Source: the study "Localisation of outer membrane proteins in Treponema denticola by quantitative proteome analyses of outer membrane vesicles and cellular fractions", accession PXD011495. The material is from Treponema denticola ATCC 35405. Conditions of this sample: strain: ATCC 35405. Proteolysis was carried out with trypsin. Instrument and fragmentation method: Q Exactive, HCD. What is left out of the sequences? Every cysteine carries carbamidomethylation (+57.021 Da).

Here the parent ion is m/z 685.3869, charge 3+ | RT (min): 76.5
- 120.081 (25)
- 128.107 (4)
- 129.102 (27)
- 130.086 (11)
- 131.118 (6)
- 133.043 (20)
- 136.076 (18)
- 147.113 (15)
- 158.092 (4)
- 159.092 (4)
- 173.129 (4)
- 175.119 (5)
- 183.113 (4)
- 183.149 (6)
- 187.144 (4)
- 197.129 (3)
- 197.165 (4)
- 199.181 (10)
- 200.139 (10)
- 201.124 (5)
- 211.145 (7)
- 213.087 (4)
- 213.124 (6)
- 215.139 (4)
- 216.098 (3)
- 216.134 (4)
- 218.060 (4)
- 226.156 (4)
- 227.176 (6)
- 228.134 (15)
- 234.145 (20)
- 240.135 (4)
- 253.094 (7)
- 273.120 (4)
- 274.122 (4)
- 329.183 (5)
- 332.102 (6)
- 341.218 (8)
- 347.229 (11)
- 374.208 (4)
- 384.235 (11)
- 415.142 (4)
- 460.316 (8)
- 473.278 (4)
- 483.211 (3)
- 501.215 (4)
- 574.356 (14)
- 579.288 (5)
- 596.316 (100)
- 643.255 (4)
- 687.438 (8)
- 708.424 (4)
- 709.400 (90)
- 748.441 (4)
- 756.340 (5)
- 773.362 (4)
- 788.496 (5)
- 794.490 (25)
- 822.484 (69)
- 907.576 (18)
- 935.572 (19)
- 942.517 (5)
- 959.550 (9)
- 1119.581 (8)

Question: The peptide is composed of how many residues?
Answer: Residues: 18.

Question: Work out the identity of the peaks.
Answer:
- y(1)+ +K, 147.113
- y(2)+ +S, 234.145
- y(3)+ +L, 347.229
- y(4)+ +L, 460.316
- y(5)+ +N, 574.356
- y(6)+ +L, 687.438
- y(7)+ +T, 788.496
- y(9)+ +GN, 959.550
- y(10)+ +C, 1119.581
- b(2)+ +NI, 228.134
- b(3)+ +R, 384.235
- b(5)+ +PD, 596.316
- b(6)+ +I, 709.400
- b(7)+ +I, 822.484
- b(8)+ +I, 935.572
- y(1)-H2O+, 129.102
- y(1)-NH3+, 130.086
- y(2)-H2O+, 216.134
- b(5)-NH3+, 579.288
- a(2)+, 200.139
- a(7)+, 794.490
- a(8)+, 907.576
- int(LS-CO), 173.129
- int(LS-H2O), 183.113
- int(TL-CO), 187.144
- int(TL-H2O), 197.129
- int(II-CO), 199.181
- int(LS), 201.124
- int(PD), 213.087
- int(TL), 215.139
- int(NT), 216.098
- int(CG), 218.060
- int(II), 227.176
- int(GNT), 273.120
- int(IC), 274.122
- int(NTL), 329.183
- int(CGN), 332.102
- int(LNL), 341.218
- imm(C(cam)), 133.043

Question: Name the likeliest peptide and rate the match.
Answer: NIRPDIIICGNTLNLLSK
ID confidence: 0.99

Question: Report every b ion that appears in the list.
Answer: b2, b3, b5, b6, b7 and b8.

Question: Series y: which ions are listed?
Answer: y1, y2, y3, y4, y5, y6, y7, y9 and y10.

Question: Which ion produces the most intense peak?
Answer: The ion b(5)+ accounts for m/z 596.316: the first 5 residues (NIRPD), charge 1+.

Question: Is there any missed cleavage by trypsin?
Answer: No missed cleavages.